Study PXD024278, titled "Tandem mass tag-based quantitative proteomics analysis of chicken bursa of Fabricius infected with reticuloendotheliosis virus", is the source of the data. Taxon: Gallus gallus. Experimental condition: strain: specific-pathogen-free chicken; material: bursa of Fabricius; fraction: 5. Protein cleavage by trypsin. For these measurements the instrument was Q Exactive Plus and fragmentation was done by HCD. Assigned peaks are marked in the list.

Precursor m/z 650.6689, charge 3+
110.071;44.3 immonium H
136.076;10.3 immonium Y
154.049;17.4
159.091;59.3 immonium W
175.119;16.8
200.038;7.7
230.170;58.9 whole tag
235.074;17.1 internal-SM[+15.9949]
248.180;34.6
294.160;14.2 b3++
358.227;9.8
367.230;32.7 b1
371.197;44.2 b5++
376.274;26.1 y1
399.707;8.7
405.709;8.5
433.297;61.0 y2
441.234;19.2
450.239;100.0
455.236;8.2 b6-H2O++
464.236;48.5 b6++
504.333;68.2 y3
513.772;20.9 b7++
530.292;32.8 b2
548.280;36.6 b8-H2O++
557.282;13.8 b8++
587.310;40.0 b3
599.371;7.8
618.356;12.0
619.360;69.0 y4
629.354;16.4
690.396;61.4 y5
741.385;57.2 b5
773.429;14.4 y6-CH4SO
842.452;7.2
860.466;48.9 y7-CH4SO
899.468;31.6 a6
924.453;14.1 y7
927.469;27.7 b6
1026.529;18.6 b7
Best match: [+229.1629]-HYGPGWVSM[+15.9949]AN[+0.9840]AGK[+229.1629]
ID confidence: 0.99
Other possibilities: -
Theoretical neutral mass: 1948.9871 Da | Intensity explained: 79% | Cleavages seen: 12 of 13